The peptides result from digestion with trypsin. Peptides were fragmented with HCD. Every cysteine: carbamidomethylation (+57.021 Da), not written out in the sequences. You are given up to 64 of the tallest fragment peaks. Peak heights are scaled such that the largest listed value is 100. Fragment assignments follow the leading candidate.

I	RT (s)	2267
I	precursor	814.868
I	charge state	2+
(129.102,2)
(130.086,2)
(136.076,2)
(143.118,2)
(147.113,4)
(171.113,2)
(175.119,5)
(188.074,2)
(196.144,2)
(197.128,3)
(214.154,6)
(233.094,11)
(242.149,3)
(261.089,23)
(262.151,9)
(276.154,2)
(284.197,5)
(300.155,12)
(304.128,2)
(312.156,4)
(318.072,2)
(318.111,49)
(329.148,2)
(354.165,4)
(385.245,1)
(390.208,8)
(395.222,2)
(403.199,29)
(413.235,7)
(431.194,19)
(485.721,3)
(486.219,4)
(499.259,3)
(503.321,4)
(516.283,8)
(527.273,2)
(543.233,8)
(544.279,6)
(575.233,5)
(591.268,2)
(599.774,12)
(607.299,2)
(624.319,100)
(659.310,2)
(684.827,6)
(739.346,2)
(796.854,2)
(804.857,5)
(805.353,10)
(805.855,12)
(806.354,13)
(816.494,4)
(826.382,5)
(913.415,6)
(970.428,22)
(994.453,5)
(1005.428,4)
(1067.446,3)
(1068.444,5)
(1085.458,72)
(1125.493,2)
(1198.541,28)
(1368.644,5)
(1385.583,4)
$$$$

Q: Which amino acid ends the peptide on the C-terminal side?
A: The residue is arginine (R).

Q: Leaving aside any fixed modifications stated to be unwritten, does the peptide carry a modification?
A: Yes, namely deamidation on N6.

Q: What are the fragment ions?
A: {"175.119": "y1 +R", "262.151": "y2 +S", "390.208": "y3 +Q", "527.273": "y4 +H", "624.319": "y5 +P", "739.346": "y6 +D", "826.382": "y7 +S", "913.415": "y8 +S", "970.428": "y9 +G", "485.721": "y9^2+", "1085.458": "y10 +N(deam)", "543.233": "y10^2+", "1198.541": "y11 +L", "599.774": "y11^2+", "1368.644": "y13 +GL", "684.827": "y13^2+", "261.089": "b2 +ME", "318.111": "b3 +G", "431.194": "b4 +L", "544.279": "b5 +L", "659.310": "b6 +N(deam)", "607.299": "y5-NH3", "1067.446": "y10-H2O", "233.094": "a2", "403.199": "a4", "516.283": "a5", "805.855": "precursor-H2O^2+", "806.354": "precursor-NH3^2+", "143.118": "GL-CO internal", "171.113": "GL internal", "284.197": "GLL internal", "300.155": "EGL internal"}

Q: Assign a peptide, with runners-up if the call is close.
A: MEGLLN(deam)GSSDPHQSR, probability 0.99